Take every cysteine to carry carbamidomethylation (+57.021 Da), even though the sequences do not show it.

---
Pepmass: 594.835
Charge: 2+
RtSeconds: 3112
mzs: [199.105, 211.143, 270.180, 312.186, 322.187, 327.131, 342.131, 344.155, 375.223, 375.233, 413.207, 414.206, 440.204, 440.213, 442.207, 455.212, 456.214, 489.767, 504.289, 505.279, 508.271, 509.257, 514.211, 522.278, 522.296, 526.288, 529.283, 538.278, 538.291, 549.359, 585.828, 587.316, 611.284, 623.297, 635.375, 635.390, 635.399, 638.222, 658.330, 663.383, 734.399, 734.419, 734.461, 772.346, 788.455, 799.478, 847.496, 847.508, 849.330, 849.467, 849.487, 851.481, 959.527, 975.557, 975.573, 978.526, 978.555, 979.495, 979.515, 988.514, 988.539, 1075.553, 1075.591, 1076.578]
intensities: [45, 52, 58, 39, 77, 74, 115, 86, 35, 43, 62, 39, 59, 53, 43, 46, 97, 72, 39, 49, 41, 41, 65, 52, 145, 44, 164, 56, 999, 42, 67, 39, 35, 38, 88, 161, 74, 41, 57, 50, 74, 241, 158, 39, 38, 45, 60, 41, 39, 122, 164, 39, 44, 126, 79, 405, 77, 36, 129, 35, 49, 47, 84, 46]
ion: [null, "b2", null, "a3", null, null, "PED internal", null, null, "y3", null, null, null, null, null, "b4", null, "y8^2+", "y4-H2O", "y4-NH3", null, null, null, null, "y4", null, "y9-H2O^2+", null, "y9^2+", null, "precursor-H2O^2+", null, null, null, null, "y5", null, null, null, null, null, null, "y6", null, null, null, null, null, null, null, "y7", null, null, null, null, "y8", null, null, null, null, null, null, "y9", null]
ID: LPEDVLFLSR [very high]
PTMs: none | Calculated mass: 1187.6550 Da | Share of listed intensity explained: 49% | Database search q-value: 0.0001 | Protein match: Small ribosomal subunit protein uS15 (rps15, A0ABY6HJY6) | Protein positions: 84-93 | Organism: Candidatus Lokiarchaeum | Precursor neutral mass: 1187.655 Da | Order not shown by the fragments: L8-R10

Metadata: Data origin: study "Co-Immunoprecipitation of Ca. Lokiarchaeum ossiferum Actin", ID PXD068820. The specimen is from Candidatus Lokiarchaeum ossiferum. Proteolytic enzyme: trypsin. Instrument used: timsTOF HT.